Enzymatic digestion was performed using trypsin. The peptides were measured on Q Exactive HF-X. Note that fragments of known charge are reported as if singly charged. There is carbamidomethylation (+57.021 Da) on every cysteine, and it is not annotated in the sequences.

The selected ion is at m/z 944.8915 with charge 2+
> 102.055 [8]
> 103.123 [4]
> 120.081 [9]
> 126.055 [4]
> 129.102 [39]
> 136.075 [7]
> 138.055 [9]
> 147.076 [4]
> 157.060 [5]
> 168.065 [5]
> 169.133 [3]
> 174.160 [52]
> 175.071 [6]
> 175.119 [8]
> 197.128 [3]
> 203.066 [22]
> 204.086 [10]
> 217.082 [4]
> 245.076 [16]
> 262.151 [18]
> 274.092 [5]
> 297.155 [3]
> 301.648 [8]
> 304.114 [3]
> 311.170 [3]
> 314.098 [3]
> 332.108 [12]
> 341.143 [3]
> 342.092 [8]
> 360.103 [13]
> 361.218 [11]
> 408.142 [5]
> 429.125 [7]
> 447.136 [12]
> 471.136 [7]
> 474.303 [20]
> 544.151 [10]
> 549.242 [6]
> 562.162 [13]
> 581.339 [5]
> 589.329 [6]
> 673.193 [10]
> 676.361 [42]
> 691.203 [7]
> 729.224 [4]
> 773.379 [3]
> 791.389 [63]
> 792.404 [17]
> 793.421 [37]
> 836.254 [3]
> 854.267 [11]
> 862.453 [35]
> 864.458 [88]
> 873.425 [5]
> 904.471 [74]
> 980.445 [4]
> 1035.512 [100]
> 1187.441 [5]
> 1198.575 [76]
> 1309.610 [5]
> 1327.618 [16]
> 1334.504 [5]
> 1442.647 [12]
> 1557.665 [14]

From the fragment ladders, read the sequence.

The neutral mass of the precursor (m/z 944.8915, 2+) is 1887.768 Da.

y series, read from the C-terminus, beginning at water plus a proton (19.018):
y1 175.119: +156.101 = R
y2 262.151: +87.032 = S
y3 361.218: +99.067 = V
y4 474.303: +113.085 = L/I
y5 589.329: +115.026 = D
y6 676.361: +87.032 = S
y7 791.389: +115.028 = D
y8 904.471: +113.082 = L/I
y9 1035.512: +131.041 = M
y10 1198.575: +163.063 = Y
y11 1327.618: +129.043 = E
y12 1442.647: +115.029 = D
y13 1557.665: +115.018 = D
Final y -> MH+: 331.11 = a gap that this step does not resolve

With a proton (1.007) as the starting point, the b ladder from the N-terminus reads:
b2 203.066: +202.059 = perhaps A + M, or D + S (order unknown)
b3 332.108: +129.042 = E
b4 447.136: +115.028 = D
b5 562.162: +115.026 = D
b6 691.203: +129.041 = E
b7 854.267: +163.064 = Y

Combined: (202.059 Da)EDDEYMLDSDLVSR. These steps give only the mass of each gap. Any L could be I.

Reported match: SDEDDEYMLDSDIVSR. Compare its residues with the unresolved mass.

The gap of 202.059 is SD, calculated 202.059.
Peptide mass: 1887.768 Da (calculated).

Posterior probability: 99%
Assigned peaks: E immonium 102.055, Y immonium 136.075, a2 175.071, y1 175.119, b2 203.066, DE-CO internal 217.082, DE internal 245.076, y2 262.151, a3 304.114, b3-H2O 314.098, b3 332.108, DED-H2O internal 342.092, DED internal 360.103, y3 361.218, DEY internal 408.142, b4-H2O 429.125, b4 447.136, y4 474.303, b5-H2O 544.151, b5 562.162, y5 589.329, b6-H2O 673.193, y6 676.361, b6 691.203, y7-H2O 773.379, y7 791.389, b7-H2O 836.254, b7 854.267, y8 904.471, y9 1035.512, y10 1198.575, y11-H2O 1309.610, y11 1327.618, y12 1442.647, y13 1557.665